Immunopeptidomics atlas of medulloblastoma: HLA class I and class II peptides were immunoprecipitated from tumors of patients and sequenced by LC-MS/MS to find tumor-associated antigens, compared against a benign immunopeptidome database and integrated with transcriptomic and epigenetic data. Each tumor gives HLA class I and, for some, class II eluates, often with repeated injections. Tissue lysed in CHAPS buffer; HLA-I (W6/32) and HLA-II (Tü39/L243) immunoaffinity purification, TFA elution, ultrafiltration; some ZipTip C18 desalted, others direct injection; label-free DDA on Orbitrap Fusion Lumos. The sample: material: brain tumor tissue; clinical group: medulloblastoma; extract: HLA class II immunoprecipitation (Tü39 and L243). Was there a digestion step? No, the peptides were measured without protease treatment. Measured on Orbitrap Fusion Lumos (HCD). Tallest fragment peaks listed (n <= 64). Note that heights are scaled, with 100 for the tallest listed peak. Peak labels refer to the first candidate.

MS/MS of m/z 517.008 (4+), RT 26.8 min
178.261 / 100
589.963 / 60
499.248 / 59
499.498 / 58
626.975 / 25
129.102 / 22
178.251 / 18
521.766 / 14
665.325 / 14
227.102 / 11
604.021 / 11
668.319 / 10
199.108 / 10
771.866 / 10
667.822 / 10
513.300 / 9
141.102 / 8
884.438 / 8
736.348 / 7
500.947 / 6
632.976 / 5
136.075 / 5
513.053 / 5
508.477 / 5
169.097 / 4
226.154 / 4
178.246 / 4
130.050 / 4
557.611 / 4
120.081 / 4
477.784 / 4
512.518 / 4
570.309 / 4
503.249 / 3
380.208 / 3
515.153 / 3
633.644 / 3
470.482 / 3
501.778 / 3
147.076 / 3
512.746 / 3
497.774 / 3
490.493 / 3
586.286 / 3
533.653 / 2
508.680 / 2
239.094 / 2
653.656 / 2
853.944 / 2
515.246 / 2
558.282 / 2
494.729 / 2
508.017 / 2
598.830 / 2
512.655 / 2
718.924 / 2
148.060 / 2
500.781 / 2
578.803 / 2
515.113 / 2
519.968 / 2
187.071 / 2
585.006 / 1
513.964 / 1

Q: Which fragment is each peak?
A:
148.06  y1 +E
380.21  y6 2+
521.77  y9 2+ +PAD
586.29  y10 2+ +E
667.82  y11 2+ +Y
736.35  y12 2+ +H
771.87  y13 2+ +A
557.61  y14 3+ +K
884.44  y15 2+ +P
589.96  y15 3+
632.98  y16 3+ +E
665.33  y17 3+ +P
499.25  y17 4+
169.10  b2 +AP
130.05  y1-H2O
515.25  y4-NH3
141.10  a2
512.75  prec-NH3 4+
136.08  immonium Y
499.50  y17 4+ M+1
668.32  y11 2+ M+1

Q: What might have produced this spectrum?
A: {"APEPKAHYEPADRAREVE": 0.99}